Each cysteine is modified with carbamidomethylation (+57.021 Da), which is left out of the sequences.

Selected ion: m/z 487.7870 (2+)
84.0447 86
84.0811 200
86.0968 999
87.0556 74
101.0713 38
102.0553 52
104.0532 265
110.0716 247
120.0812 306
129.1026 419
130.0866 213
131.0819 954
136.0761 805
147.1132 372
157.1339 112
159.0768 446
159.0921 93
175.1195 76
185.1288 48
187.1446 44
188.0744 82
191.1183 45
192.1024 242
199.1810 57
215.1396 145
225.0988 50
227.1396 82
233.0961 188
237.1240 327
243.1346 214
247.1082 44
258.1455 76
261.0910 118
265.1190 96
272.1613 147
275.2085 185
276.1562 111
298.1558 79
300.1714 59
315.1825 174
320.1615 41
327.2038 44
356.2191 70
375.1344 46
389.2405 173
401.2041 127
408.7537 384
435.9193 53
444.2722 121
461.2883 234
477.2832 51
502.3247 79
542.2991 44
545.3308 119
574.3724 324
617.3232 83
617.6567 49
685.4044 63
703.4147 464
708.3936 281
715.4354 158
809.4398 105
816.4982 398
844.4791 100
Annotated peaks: 147.1132 y1, 275.2085 y2, 461.2883 y3, 574.3724 y4, 703.4147 y5, 816.4982 y6, 408.7537 y6++, 444.2722 y7++, 159.0768 b2, 272.1613 b3, 401.2041 b4, 129.1026 y1-H2O, 130.0866 y1-NH3, 685.4044 y5-H2O, 131.0819 a2, 157.1339 AL-CO internal, 185.1288 AL internal, 215.1396 LE-CO internal, 243.1346 LE internal, 300.1714 IW internal, 315.1825 WK internal, 356.2191 LEI internal, 542.2991 LEIW internal, 84.0447 immonium E-H2O, 84.0811 immonium K-NH3, 86.0968 immonium L/I, 102.0553 immonium E, 159.0921 immonium W
Best hit: SALEIWKK, secure
Monoisotopic mass: 973.5597 Da
Share of listed intensity explained: 60%
Cleavages seen: 7 of 7
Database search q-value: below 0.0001
Observed mass: 973.559 Da
Further peaks fit a co-eluting peptide: MENVILEK, charge 2, m/z 488.26; its peaks: 261.0910 b2, 276.1562 y2, 375.1344 b3, 389.2405 y3, 502.3247 y4, 715.4354 y6, 844.4791 y7

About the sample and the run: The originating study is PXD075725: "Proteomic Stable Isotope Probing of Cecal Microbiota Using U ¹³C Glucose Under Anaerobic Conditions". Sample conditions: organism: mouse cecal microbiota; treatment: 100% U-13C glucose labelling; medium: deoxygenated M9 medium with 0.3 g/L sodium thioglycolate; setting: anaerobic incubation. Peptides were generated by digestion with trypsin. Data were collected with HCD fragmentation on Orbitrap Fusion Lumos.